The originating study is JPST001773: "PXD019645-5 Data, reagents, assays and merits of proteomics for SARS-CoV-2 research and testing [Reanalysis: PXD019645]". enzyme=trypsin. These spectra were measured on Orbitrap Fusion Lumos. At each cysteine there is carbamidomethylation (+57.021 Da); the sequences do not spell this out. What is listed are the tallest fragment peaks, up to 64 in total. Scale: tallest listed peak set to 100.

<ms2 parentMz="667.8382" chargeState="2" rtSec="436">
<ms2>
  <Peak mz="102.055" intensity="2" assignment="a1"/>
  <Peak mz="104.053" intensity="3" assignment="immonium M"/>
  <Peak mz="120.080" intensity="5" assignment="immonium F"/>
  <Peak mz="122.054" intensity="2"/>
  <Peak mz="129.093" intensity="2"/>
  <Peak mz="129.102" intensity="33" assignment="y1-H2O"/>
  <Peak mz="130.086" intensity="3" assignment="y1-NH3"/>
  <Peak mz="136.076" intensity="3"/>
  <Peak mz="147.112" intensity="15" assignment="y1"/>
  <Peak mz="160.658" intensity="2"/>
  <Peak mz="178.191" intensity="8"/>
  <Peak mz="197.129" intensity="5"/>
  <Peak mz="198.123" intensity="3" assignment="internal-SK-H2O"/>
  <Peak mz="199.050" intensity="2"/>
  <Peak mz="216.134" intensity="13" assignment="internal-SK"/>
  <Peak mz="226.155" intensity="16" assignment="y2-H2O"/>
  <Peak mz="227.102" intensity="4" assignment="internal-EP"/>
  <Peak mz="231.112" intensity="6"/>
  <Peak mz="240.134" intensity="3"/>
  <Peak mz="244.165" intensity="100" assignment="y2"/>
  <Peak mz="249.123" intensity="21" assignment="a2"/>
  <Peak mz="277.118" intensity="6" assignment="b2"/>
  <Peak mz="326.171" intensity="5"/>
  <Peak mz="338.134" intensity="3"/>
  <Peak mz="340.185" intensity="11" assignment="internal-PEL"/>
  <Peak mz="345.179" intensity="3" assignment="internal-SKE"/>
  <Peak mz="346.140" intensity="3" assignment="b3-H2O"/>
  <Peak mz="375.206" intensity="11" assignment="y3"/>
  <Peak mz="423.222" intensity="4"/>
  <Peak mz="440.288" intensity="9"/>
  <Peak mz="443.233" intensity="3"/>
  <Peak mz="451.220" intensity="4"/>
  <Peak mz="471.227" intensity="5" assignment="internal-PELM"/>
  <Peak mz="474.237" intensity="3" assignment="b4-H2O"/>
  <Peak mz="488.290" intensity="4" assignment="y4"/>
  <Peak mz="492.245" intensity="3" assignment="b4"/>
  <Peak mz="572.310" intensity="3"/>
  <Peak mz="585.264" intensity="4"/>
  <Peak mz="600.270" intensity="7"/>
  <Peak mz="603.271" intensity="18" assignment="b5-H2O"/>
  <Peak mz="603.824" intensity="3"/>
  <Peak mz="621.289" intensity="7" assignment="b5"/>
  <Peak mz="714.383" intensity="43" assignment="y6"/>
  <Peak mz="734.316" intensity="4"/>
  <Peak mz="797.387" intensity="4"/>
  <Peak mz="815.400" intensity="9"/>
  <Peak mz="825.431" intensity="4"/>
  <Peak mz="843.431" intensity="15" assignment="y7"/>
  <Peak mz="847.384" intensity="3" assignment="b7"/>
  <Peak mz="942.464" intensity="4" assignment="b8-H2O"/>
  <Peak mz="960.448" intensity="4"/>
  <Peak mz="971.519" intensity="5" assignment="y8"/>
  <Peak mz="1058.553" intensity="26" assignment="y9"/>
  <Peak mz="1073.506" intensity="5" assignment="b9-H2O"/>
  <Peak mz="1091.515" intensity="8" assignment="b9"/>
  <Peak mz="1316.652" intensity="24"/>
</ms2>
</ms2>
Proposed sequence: EFSKEPELMPK
How sure: confident, 99%
PTMs: none | Chemical formula: C60H95N13O19S | Theoretical neutral mass: 1333.6588 Da | Measured neutral mass: 1333.662 Da | Order taken from the database: E1-F2, P6-E7